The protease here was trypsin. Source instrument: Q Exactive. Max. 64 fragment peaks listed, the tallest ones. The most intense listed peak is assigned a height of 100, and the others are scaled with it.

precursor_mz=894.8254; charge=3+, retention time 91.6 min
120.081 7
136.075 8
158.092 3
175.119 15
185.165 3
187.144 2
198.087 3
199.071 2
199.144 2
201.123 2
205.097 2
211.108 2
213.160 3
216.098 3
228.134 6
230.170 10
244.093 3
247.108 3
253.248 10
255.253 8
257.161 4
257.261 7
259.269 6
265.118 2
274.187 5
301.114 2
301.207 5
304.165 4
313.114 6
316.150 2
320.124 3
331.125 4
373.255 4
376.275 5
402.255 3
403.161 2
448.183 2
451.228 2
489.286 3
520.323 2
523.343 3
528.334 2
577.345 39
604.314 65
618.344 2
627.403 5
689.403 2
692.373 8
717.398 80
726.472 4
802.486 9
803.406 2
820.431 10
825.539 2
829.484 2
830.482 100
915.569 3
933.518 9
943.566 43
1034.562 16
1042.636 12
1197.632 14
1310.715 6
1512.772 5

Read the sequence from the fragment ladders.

With m/z 894.8254 and charge 3+, the precursor has a neutral mass of 2681.454 Da.

y series | from C-terminus | start H2O + H+ (19.018):
y1 175.119: +156.101 = R
y2 274.187: +99.068 = V
y3 373.255: +99.068 = V
y4 520.323: +147.068 = F
y5 577.345: +57.022 = G
y6 692.373: +115.028 = D
y7 820.431: +128.058 = Q
y8 933.518: +113.087 = L/I
y9 1034.562: +101.044 = T
y10 1197.632: +163.070 = Y
y11 1310.715: +113.083 = L/I
y13 1512.772: +202.057 = a mass that would fit D + S
The whole peptide (MH+) lies 1169.69 above the last y ion, matching residues left unassigned

b ladder as read from the N-terminus, with a proton (1.007) as the base:
b1 301.207: +300.200 = A with the terminal +229.16
b2 402.255: +101.048 = T
b3 489.286: +87.031 = S
b4 604.314: +115.028 = D
b5 717.398: +113.084 = L/I
b6 830.482: +113.084 = L/I
b7 943.566: +113.084 = L/I
b8 1042.636: +99.070 = V

From b 1042.636, y 1512.772 and the neutral mass: 128.06 = Q

What the steps support is [TMT6plex]-ATSDLLLVQ[202.057 Da]LYTLQDGFVVR; they leave the rest open. Any L could be I.

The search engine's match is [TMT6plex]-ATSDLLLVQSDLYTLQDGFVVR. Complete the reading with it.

The gap of 202.057 is SD, calculated 202.059.
The whole peptide comes to 2681.448 Da, against 2681.454 measured.

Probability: 99%
Ions assigned: 120.08 -> Imm-F | 136.08 -> Imm-Y | 158.09 -> y1-NH3 | 175.12 -> y1 | 185.17 -> internal LV-CO | 198.09 -> internal QS-H2O | 199.14 -> internal VV | 205.10 -> internal GF | 213.16 -> internal LV | 216.10 -> internal QS | 228.13 -> internal VQ | 230.17 -> cleaved tag | 244.09 -> internal QD | 247.11 -> internal YT-H2O | 257.16 -> y2-NH3 | 265.12 -> internal YT | 274.19 -> y2 | 301.11 -> internal QDG | 301.21 -> b1 | 304.17 -> internal GFV | 313.11 -> internal QSD-H2O | 316.15 -> internal SDL | 320.12 -> internal DGF | 331.13 -> internal QSD | 373.26 -> y3 | 402.26 -> b2 | 448.18 -> internal QDGF | 489.29 -> b3 | 520.32 -> y4 | 577.35 -> y5 | 604.31 -> b4 | 689.40 -> a5 | 692.37 -> y6 | 717.40 -> b5 | 802.49 -> a6 | 803.41 -> y7-NH3 | 820.43 -> y7 | 830.48 -> b6 | 915.57 -> a7 | 933.52 -> y8 | 943.57 -> b7 | 1034.56 -> y9 | 1042.64 -> b8 | 1197.63 -> y10 | 1310.72 -> y11 | 1512.77 -> y13